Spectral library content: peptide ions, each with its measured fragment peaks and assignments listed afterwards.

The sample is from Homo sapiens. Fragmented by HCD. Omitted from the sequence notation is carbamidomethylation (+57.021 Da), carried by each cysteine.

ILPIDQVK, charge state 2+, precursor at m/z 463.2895
1. 120.081 22
2. 129.102 42 = y1-H2O
3. 130.087 25 = y1-NH3
4. 147.113 39 = y1
5. 167.055 28
6. 183.149 168 = internal LP-CO
7. 199.180 588 = a2
8. 208.064 133
9. 211.144 56 = internal LP
10. 227.175 171 = b2
11. 232.061 25
12. 244.093 54 = internal DQ
13. 246.181 20 = y2
14. 326.171 85 = internal PID
15. 341.017 24
16. 342.019 26
17. 343.160 29 = internal DQV
18. 343.198 23
19. 350.205 937 = y6++
20. 356.228 34 = y3-H2O
21. 357.175 13 = internal IDQ
22. 357.213 37 = y3-NH3
23. 359.028 219
24. 360.028 344
25. 361.026 146
26. 374.239 46 = y3
27. 422.032 15
28. 426.235 37
29. 429.089 55
30. 430.088 178
31. 431.086 90
32. 446.120 25
33. 454.229 185 = internal PIDQ
34. 464.957 152
35. 465.952 19
36. 472.239 16 = y4-NH3
37. 489.266 278 = y4
38. 525.303 56
39. 536.279 17
40. 553.298 140 = internal PIDQV
41. 602.350 238 = y5
42. 681.390 22 = y6-H2O
43. 699.402 1000 = y6
44. 812.485 16 = y7
Estimated confidence: very high, 99%